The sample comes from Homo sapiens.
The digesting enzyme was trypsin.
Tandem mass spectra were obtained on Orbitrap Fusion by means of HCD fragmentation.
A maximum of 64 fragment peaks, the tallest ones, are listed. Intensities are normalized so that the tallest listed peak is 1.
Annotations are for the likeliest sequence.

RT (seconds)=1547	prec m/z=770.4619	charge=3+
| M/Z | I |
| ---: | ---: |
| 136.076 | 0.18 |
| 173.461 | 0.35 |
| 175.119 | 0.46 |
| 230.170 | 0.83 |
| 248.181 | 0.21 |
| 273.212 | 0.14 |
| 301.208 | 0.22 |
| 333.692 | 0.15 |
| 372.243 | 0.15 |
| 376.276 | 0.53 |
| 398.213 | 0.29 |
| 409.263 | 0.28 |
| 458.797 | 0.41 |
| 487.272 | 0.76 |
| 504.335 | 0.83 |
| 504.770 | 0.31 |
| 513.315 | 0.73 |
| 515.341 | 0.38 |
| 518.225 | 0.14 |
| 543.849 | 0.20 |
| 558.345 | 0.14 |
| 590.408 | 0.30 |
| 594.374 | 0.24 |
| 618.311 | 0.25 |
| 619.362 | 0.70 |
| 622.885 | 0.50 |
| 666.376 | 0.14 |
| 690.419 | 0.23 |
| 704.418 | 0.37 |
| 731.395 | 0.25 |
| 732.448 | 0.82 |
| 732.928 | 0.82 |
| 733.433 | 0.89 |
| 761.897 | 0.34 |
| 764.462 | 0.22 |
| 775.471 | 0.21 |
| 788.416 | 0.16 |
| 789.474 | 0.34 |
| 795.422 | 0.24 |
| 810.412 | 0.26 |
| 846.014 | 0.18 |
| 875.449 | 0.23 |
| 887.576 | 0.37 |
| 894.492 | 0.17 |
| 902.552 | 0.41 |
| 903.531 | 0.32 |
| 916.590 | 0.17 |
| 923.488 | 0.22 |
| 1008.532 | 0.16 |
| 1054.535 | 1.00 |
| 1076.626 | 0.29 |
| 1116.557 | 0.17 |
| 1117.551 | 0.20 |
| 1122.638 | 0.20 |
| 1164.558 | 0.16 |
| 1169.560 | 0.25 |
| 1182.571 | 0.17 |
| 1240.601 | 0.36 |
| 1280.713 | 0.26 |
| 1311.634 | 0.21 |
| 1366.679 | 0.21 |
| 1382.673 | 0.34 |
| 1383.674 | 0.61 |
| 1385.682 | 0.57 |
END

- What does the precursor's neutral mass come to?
  That works out to 2308.364 Da: (m/z − 1.00728) × 3.

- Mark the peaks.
  376.28 = y1 +K(+229.16) | 504.34 = y2 +Q | 619.36 = y3 +D | 732.45 = y4 +L | 902.55 = y6 +GI | 1122.64 = y8 +GY | 1280.71 = y10 +GT | 409.26 = b3(2+) +(+229.16)-TK(+229.16)E | 916.59 = b4 +V | 458.80 = b4(2+) | 515.34 = b5(2+) +I | 543.85 = b6(2+) +G | 594.37 = b7(2+) +T | 622.89 = b8(2+) +G | 704.42 = b9(2+) +Y | 732.93 = b10(2+) +G | 789.47 = b11(2+) +I | 846.01 = b12(2+) +L | 903.53 = b13(2+) +D | 764.46 = precursor-18(3+) | 136.08 = imm Y | 230.17 = intact tag | 733.43 = b10(2+) 13C

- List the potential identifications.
  * (+229.16)-TK(+229.16)EVIGTGYGILDQK(+229.16) 0.99
Likely interfering peptide: (+229.16)-HALDEVNLASC(+57.02)QLDPAGLR/3 at m/z 770.07, with 175.12 = y1 | 513.32 = y5 | 666.38 = b4 | 795.42 = b5 | 894.49 = b6 | 1008.53 = b7